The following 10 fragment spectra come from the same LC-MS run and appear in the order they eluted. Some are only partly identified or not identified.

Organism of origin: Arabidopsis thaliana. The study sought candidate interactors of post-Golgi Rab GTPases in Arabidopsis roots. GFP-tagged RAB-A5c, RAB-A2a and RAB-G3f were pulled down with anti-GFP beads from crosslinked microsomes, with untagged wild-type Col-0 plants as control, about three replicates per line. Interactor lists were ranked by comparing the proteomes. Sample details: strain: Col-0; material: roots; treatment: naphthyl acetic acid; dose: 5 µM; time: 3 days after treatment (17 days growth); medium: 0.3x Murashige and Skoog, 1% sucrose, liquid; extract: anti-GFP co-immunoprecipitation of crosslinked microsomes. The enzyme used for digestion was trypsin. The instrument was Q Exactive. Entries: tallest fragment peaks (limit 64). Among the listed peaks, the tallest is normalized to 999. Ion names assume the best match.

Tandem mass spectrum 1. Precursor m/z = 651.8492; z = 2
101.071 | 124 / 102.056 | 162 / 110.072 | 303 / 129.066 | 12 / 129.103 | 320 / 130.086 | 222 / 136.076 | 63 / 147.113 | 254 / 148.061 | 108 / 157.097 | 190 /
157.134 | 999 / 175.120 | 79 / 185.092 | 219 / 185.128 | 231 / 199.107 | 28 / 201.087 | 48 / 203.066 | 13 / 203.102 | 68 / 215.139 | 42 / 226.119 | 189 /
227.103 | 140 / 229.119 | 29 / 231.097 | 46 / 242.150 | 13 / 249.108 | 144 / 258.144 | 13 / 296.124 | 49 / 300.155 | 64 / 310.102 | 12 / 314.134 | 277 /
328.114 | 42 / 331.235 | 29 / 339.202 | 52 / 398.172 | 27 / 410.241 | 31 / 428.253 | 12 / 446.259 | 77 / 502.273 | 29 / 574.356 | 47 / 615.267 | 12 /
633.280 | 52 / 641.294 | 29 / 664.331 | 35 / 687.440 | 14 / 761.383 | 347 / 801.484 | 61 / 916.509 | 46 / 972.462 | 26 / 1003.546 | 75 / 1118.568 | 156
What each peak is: {"157.134": "a2+", "129.103": "y1-H2O+", "147.113": "y1+", "185.128": "b2+", "130.086": "y1-NH3+", "1118.568": "y10+", "446.259": "y4+", "1003.546": "y9+", "300.155": "b3+", "801.484": "y7+", "574.356": "y5+", "916.509": "y8+", "502.273": "y9++", "331.235": "y3+", "229.119": "int(ID)", "972.462": "b9+", "687.440": "y6+", "203.066": "int(DS)", "428.253": "y4-H2O+"}
Candidate sequences:
* AIDSN(+0.98)NLKDALK, probability 95%

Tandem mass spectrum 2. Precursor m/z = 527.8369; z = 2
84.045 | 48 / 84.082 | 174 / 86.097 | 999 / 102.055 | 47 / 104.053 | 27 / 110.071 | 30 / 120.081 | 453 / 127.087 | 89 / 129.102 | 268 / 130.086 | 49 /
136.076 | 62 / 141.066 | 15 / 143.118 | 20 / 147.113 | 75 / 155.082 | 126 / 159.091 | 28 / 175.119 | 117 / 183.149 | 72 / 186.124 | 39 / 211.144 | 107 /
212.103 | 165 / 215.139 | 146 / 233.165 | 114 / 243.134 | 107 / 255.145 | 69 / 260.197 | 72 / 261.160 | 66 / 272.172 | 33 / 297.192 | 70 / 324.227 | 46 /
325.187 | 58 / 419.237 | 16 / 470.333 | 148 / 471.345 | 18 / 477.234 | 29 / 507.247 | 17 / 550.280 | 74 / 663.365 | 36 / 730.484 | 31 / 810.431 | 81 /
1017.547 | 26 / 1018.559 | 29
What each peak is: {"86.097": "imm(L/I)", "120.081": "imm(F)", "129.102": "y1-H2O+", "84.082": "imm(K-NH3)", "212.103": "b3+", "470.333": "y4+", "155.082": "b2+", "233.165": "int(IF-CO)", "211.144": "int(LP)", "127.087": "a2+", "147.113": "y1+", "260.197": "y2+", "183.149": "int(LP-CO)", "297.192": "a4+", "261.160": "int(IF)", "325.187": "b4+", "130.086": "y1-NH3+", "324.227": "int(LPI)", "730.484": "y6+"}
Candidate sequences:
* (+26.02)-AGGIFLPIIK, probability 85%

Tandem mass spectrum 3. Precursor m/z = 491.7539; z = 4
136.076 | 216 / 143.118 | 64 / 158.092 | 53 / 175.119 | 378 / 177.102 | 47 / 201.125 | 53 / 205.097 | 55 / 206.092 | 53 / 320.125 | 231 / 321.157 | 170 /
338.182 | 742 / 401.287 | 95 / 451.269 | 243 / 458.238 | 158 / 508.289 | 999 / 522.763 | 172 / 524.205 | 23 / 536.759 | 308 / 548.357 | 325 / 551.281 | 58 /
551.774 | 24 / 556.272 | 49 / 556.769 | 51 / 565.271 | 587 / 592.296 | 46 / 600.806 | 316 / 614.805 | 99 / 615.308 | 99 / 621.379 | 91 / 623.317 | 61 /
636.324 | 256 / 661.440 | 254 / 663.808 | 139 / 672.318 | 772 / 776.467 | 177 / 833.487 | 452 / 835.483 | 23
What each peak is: {"508.289": "y4+", "672.318": "b12++", "338.182": "y2+", "565.271": "b10++", "175.119": "y1+", "536.759": "b9++", "451.269": "y3+", "136.076": "imm(Y)", "321.157": "y2-NH3+", "663.808": "b12-NH3++", "615.308": "b11++ iso1", "614.805": "b11++", "621.379": "y5+", "201.125": "int(LS)", "158.092": "y1-NH3+", "556.769": "b10-H2O++ iso1", "556.272": "b10-H2O++"}
Candidate sequences:
* NLHVLSQLEGVDLGIYR and a calcium ion in place of two protons (+37.947 Da), position not fixed by the fragments, probability 90%

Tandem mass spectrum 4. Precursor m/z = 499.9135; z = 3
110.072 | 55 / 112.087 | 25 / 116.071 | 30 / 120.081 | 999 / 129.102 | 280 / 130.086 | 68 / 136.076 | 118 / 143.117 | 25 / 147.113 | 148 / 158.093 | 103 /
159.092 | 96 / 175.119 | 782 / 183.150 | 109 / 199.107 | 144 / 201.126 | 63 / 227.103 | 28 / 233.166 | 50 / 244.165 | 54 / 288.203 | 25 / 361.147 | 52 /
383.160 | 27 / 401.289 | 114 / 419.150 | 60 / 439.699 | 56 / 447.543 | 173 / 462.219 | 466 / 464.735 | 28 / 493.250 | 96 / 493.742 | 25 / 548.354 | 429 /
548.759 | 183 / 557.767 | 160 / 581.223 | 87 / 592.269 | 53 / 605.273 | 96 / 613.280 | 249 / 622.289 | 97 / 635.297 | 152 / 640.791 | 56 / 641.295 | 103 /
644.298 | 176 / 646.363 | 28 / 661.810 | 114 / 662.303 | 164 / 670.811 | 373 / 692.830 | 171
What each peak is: {"120.081": "imm(F)", "175.119": "y1+", "462.219": "y11+++", "548.354": "y4+", "644.298": "y10++", "692.830": "y11++", "635.297": "y10-H2O++", "199.107": "int(PE-CO)", "401.289": "y3+", "183.150": "a2+", "158.093": "y1-NH3+", "227.103": "int(PE)", "464.735": "y7++", "112.087": "imm(R-NH3)", "288.203": "y2+"}
Candidate sequences:
* LPEETLNDFLLR and a calcium ion in place of two protons (+37.947 Da), position not fixed by the fragments, probability 90%

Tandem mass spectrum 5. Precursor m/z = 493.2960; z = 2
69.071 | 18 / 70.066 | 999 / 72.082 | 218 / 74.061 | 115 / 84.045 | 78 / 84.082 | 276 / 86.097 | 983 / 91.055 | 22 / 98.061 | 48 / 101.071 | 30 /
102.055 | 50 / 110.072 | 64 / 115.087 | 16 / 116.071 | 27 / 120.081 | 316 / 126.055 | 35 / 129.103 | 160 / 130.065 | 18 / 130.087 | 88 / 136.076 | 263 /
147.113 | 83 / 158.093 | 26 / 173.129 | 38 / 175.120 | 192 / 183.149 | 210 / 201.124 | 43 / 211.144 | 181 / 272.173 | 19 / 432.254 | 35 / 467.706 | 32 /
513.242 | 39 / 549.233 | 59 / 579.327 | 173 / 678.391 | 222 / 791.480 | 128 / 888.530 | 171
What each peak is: {"70.066": "imm(P)", "86.097": "imm(L/I)", "120.081": "imm(F)", "678.391": "y6+", "72.082": "imm(V)", "183.149": "int(PL-CO)", "175.120": "y1+", "211.144": "int(PL)", "579.327": "y5+", "888.530": "y8+", "791.480": "y7+", "432.254": "y4+", "158.093": "y1-NH3+"}
Candidate sequences:
* PPLVFSAVR, probability 99%

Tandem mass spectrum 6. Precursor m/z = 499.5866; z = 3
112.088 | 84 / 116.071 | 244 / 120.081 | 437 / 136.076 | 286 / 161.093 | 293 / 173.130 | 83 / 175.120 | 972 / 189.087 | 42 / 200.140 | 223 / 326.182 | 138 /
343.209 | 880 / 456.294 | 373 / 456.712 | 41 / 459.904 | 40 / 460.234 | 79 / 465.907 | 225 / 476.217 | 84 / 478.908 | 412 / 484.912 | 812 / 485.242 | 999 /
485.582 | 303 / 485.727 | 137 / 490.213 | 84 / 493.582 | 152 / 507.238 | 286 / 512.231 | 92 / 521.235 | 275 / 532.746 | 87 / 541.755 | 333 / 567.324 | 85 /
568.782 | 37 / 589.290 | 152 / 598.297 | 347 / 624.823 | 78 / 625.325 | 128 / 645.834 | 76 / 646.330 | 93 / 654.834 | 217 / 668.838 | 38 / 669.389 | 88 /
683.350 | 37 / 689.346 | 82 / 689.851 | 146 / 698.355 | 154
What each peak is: {"175.120": "y1+", "343.209": "y3+", "456.294": "y4+", "598.297": "y11++", "541.755": "y10++", "161.093": "a2+", "465.907": "y13+++", "654.834": "y12++", "698.355": "y13++", "589.290": "y11-H2O++", "493.582": "precursor-H2O+++", "326.182": "y3-NH3+", "646.330": "y12-NH3++", "532.746": "y10-H2O++", "112.088": "imm(R-NH3)", "689.346": "y13-H2O++", "645.834": "y12-H2O++", "189.087": "b2+"}
Candidate sequences:
* TSLISAMLGELPAR and a calcium ion in place of two protons (+37.947 Da), position not fixed by the fragments, probability 90%

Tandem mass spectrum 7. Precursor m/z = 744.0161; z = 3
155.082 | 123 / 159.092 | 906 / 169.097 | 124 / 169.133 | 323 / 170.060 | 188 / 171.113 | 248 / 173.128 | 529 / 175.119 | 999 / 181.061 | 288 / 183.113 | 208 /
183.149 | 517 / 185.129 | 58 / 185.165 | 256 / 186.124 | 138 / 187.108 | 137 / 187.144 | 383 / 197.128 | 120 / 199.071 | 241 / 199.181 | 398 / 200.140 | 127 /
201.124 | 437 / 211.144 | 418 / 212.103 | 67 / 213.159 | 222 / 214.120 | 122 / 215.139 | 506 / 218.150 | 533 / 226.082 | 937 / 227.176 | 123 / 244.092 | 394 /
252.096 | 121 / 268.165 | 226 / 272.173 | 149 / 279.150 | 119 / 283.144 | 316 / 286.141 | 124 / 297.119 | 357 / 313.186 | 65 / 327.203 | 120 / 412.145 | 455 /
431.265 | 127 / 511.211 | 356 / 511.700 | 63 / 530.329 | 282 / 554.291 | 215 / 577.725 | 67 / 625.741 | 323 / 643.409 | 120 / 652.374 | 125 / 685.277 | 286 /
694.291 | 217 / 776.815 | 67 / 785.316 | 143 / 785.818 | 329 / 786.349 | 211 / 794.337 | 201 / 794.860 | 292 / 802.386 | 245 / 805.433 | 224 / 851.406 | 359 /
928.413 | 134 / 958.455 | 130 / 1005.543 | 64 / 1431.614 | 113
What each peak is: {"226.082": "b2-H2O+", "218.150": "y2+", "412.145": "b4-H2O+", "201.124": "y2-NH3+", "244.092": "b2+", "851.406": "y15++", "297.119": "b3-H2O+", "511.211": "b5-H2O+", "794.860": "y14++", "530.329": "y5+", "786.349": "y14-NH3++", "958.455": "y17++", "200.140": "y2-H2O+", "431.265": "y4+", "643.409": "y6+", "327.203": "int(IVN)", "313.186": "int(VNV)"}
Candidate sequences:
* ENADVIIMDDNFATIVNVAK with a calcium ion in place of two protons (+37.947 Da) (unlocalised), probability 40%

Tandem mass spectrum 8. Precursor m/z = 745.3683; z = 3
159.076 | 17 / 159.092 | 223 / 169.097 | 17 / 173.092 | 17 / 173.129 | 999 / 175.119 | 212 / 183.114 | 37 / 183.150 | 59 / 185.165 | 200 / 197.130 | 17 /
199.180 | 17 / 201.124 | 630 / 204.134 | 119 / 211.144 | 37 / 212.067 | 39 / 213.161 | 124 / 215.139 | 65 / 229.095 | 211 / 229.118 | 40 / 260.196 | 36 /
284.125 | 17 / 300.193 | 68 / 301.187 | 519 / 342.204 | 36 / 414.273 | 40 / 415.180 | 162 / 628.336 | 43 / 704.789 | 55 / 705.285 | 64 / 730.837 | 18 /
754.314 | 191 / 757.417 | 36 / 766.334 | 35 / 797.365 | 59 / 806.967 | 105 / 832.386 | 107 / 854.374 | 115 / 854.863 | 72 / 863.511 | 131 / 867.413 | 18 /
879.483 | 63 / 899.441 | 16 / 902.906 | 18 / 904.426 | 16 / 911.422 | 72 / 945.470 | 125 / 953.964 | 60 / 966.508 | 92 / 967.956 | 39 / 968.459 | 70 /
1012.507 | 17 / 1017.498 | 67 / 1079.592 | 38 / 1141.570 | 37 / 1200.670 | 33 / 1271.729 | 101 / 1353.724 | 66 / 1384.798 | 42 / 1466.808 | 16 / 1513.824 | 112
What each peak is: {"173.129": "a2+", "201.124": "b2+", "301.187": "y3+", "185.165": "int(VL-CO)", "213.161": "int(VL)", "204.134": "y2+", "911.422": "y16++", "968.459": "y17++ iso1", "300.193": "b3+", "1017.498": "y18++", "215.139": "int(LT)", "183.150": "int(LP-CO)", "229.118": "int(DI)", "414.273": "y4+", "967.956": "y17++", "183.114": "b2-H2O+", "211.144": "int(LP)", "342.204": "int(DIL)", "902.906": "y16-NH3++", "197.130": "int(LT-H2O)"}
Candidate sequences:
* TVVLTDESSQFLFSDILPGK plus a calcium ion in place of two protons (+37.947 Da), site not determined, probability 40%

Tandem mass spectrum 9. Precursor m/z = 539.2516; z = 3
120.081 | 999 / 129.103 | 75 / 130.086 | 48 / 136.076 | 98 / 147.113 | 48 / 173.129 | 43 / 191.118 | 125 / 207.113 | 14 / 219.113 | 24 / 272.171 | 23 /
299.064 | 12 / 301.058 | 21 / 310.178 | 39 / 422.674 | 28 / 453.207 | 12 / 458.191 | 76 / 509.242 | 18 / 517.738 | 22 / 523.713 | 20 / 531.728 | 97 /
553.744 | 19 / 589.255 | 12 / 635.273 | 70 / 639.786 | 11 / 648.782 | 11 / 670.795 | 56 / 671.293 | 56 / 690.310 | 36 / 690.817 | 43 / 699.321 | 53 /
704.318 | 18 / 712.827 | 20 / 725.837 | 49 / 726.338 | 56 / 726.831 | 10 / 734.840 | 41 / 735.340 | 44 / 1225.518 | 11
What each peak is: {"120.081": "imm(F)", "191.118": "a2+", "136.076": "imm(Y)", "129.103": "y1-H2O+", "726.338": "y12-NH3++", "699.321": "y11++", "725.837": "y12-H2O++", "147.113": "y1+", "130.086": "y1-NH3+", "735.340": "y12++ iso1", "690.817": "y11-NH3++", "734.840": "y12++", "310.178": "y2+", "690.310": "y11-H2O++", "219.113": "b2+", "509.242": "y8-NH3++", "453.207": "b4+"}
Candidate sequences:
* FASFETIVEMIYK with a potassium ion in place of a proton (+37.956 Da); the site is not settled, probability 30%

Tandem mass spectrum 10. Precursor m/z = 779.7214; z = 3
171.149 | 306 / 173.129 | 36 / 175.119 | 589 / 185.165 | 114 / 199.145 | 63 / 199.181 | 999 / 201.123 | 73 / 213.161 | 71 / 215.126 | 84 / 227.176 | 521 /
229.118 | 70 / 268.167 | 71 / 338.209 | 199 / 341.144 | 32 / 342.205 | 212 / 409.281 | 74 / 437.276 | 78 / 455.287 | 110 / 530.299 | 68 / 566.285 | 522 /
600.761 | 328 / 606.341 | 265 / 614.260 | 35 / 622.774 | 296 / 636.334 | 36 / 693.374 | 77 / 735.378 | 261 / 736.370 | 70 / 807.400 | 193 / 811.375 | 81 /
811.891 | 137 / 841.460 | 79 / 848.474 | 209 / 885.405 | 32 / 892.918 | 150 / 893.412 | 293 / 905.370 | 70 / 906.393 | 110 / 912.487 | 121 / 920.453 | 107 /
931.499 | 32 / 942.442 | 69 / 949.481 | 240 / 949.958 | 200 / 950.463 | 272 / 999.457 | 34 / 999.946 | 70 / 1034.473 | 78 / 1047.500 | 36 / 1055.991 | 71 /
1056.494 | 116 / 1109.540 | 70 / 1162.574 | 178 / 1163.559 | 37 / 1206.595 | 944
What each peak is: {"199.181": "a2+", "1206.595": "y10+", "175.119": "y1+", "227.176": "b2+", "606.341": "y5+", "735.378": "y6+", "342.205": "int(LLD)", "848.474": "y7+", "1056.494": "y18++ iso1", "455.287": "b4+", "437.276": "b4-H2O+", "201.123": "int(LD-CO)", "1055.991": "y18++", "229.118": "int(LD)", "1109.540": "y9+", "1047.500": "y18-NH3++", "999.457": "y17++", "931.499": "y8-H2O+", "885.405": "y15++"}
Candidate sequences:
* LLLDLLEAPDPC(+57.02)TLENFLGR, carrying a calcium ion in place of two protons (+37.947 Da) at an undetermined site, probability 90%